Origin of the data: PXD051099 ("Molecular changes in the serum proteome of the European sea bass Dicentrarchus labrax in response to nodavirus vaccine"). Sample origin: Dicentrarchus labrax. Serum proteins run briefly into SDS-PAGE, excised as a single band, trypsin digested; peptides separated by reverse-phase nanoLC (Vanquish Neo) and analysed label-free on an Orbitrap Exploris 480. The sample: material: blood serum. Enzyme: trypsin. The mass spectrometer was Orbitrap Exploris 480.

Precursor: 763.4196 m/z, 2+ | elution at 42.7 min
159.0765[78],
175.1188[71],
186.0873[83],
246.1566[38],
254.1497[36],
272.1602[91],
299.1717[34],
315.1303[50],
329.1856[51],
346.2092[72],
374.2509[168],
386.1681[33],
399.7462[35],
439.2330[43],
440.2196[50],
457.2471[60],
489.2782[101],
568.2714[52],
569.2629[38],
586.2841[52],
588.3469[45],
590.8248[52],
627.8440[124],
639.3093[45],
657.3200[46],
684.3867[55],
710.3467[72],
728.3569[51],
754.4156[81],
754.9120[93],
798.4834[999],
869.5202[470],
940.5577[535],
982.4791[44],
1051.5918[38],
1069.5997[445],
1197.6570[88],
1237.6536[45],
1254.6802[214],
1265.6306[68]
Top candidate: TGLGQEAAPLVDKAR (prob. 99%)
Theoretical neutral mass: 1524.8260 Da
Explained intensity: 93%
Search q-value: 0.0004
Species: Dicentrarchus labrax
Observed mass: 1524.825 Da
Cleavage: one end was not made by the enzyme
Residues the ladder does not order: T1-G2, P9-L10
Ions assigned:
  159.0765 b2
  175.1188 y1
  186.0873 internal GQ
  246.1566 y2
  254.1497 b3-H2O
  272.1602 b3
  299.1717 internal LGQ
  315.1303 internal GQE
  329.1856 b4
  374.2509 y3
  386.1681 internal GQEA
  399.7462 y7²⁺
  439.2330 b5-H2O
  489.2782 y4
  568.2714 b6-H2O
  586.2841 b6
  588.3469 y5
  590.8248 y11-NH3²⁺
  627.8440 y12²⁺
  639.3093 b7-H2O
  657.3200 b7
  684.3867 y13²⁺
  710.3467 b8-H2O
  728.3569 b8
  754.4156 p-H2O²⁺
  754.9120 p-NH3²⁺
  798.4834 y7
  869.5202 y8
  940.5577 y9
  1051.5918 y10-H2O
  1069.5997 y10
  1197.6570 y11
  1237.6536 y12-NH3
  1254.6802 y12